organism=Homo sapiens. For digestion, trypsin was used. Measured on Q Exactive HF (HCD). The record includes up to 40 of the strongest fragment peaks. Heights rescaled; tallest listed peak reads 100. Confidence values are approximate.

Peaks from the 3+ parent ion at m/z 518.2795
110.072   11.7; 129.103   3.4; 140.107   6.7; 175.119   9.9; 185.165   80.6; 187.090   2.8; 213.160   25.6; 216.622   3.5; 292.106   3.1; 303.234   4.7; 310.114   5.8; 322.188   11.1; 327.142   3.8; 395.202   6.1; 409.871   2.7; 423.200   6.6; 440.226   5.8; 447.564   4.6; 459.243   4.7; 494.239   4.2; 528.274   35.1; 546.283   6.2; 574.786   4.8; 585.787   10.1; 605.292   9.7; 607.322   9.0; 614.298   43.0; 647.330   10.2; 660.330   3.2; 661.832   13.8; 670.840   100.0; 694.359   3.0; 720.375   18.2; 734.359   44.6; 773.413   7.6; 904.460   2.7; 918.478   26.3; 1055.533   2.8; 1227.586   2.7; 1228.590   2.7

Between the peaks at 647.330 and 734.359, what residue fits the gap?
Peak-to-peak difference 87.029; matches serine (S), residue mass 87.032.

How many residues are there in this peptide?
It contains 13 residues.

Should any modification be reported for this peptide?
Modified: yes (propionylation on K7).

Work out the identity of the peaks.
- 175.119: y1 +R
- 322.188: y2 +F
- 459.243: y3 +H
- 546.283: y4 +S
- 647.330: y5 +T
- 734.359: y6 +S
- 918.478: y7 +K[Propionyl]
- 1055.533: y8 +H
- 528.274: y8++
- 585.787: y9++ +D
- 1227.586: y10 +G
- 614.298: y10++
- 670.840: y11++ +I
- 447.564: y11+++
- 720.375: y12++ +V
- 213.160: b2 +LV
- 605.292: y10-H2O++
- 661.832: y11-H2O++
- 607.322: b11-H2O++
- 185.165: a2
- 310.114: int(GDH)
- 423.200: int(IGDH)
- 494.239: int(GDHK[Propionyl])
- 110.072: H immonium
- 1228.590: y10 isotope

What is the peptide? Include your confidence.
LVIGDHK[Propionyl]STSHFR (90%)